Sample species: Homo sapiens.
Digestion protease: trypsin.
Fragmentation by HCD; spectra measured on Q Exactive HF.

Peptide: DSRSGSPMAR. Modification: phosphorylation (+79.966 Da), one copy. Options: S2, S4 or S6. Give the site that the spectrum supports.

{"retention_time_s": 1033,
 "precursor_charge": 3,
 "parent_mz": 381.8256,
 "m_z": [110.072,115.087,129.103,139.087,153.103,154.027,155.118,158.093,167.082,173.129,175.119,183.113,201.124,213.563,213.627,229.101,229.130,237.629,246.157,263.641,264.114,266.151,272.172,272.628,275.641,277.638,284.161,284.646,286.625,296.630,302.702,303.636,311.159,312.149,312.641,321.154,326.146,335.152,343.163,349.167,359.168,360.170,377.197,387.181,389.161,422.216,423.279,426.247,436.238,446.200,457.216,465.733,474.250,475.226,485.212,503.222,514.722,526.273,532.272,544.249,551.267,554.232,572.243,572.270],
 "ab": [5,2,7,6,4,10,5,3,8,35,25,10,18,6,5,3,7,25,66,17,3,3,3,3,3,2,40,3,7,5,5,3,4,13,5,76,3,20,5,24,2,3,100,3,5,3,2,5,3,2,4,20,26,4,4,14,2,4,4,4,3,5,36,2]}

The site is S6, and the peptide is written DSRSGS(ph)PMAR. S6, not S4, is consistent with b4 at 446.200 and b5 at 503.222. The signal assigned to b3 at 359.168, b4 at 446.200 and b5 at 503.222 is compatible with S6 and not with S2.

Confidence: confident
Assignments:
377.197  y3
246.157  y2
572.243  b6-H3PO4
474.250  y4
237.629  y4++
175.119  y1
349.167  precursor-H3PO4+++
335.152  b7-H3PO4++
465.733  y9-H3PO4++
503.222  b5
229.130  y2-NH3
286.625  b6-H3PO4++
485.212  b5-H2O
475.226  a5
158.093  y1-NH3
360.170  y3-NH3
422.216  y8-H3PO4++
229.101  int(PM)
514.722  y9++
359.168  b3
446.200  b4